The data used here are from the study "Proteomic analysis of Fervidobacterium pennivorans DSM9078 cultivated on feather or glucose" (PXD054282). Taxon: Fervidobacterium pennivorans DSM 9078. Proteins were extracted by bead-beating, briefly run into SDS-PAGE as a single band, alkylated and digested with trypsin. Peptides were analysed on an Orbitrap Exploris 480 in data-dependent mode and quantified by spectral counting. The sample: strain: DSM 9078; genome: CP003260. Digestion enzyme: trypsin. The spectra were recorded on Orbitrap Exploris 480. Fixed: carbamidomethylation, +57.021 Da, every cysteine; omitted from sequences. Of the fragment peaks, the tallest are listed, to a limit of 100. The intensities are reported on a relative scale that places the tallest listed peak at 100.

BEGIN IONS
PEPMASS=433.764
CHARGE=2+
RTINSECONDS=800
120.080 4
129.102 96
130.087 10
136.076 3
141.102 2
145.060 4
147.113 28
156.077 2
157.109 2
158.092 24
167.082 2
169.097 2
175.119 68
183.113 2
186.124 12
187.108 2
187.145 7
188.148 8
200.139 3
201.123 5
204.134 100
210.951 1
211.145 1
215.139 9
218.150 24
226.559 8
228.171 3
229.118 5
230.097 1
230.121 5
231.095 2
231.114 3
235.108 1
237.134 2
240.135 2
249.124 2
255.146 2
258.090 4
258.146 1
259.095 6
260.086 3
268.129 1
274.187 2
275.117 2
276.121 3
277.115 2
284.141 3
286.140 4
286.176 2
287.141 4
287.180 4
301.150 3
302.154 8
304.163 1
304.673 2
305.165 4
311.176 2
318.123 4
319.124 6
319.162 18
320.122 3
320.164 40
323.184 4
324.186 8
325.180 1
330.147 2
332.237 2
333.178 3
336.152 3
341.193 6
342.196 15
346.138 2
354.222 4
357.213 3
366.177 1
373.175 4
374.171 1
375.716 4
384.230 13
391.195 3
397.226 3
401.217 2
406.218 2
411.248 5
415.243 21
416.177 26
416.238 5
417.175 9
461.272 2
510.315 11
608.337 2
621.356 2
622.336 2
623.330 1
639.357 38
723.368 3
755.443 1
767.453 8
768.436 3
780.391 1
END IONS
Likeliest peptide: VKEVHVR (99%)
Mods: none; Calculated mass: 865.5134 Da; Share of listed intensity explained: 23%; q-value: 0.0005; Organism: Fervidobacterium pennivorans; Precursor neutral mass: 865.513 Da; Residues whose order the peaks leave open: none
Peaks accounted for: 157.109 [y1-H2O]; 158.092 [y1-NH3]; 175.119 [y1]; 211.145 [b2-NH3]; 228.171 [b2]; 274.187 [y2]; 311.176 [y5-H2O(2+)]; 357.213 [b3]; 366.177 [EVH internal]; 375.716 [y6-NH3(2+)]; 384.230 [y6(2+)]; 411.248 [y3]; 510.315 [y4]; 622.336 [y5-NH3]; 639.357 [y5]; 767.453 [y6]
Likely interfering peptide: SGDFKGEK (2+, m/z 434.21): 145.060 [b2]; 147.113 [y1]; 260.086 [b3]; 333.178 [y3]; 461.272 [y4]; 608.337 [y5]; 723.368 [y6]; 780.391 [y7]